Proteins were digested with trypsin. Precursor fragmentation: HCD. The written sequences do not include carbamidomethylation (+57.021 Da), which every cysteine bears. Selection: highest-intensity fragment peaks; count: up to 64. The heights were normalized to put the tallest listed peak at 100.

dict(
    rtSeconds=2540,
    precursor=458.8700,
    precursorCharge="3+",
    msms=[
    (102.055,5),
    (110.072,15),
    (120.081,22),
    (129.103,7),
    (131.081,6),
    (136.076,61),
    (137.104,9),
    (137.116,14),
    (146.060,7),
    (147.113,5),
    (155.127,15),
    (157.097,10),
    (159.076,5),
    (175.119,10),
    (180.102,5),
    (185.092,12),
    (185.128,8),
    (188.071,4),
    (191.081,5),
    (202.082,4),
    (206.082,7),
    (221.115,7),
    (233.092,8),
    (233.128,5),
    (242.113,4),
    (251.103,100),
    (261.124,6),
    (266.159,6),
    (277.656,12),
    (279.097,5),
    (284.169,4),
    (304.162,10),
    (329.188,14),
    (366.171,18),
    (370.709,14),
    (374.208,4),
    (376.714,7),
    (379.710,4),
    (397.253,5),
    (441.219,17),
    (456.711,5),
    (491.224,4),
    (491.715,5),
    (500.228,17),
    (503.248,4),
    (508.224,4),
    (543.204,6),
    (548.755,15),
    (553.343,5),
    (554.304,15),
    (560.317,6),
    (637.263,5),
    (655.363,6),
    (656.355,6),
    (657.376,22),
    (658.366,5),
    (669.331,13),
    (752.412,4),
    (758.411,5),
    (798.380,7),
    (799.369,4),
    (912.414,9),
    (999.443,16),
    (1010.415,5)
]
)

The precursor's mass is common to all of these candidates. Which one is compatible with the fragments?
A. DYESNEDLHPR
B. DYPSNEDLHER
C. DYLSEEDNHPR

It's B: DYPSNEDLHER. How many b and y ions match? 3 for A, 14 for B and 3 for C.

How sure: 99%
Fragment assignments: 102.06 imm E, 110.07 imm H, 136.08 imm Y, 157.10 int(PS-CO), 175.12 y1, 185.09 int(PS), 202.08 int(SN), 221.12 y3++, 233.13 int(YP-CO), 251.10 a2, 261.12 int(YP), 277.66 y4++, 279.10 b2, 304.16 y2, 366.17 y9+++, 441.22 y3, 456.71 y7++, 491.22 y8-H2O++, 491.72 y8-NH3++, 500.23 y8++, 543.20 int(PSNED), 548.76 y9++, 554.30 y4, 669.33 y5, 798.38 y6, 912.41 y7, 999.44 y8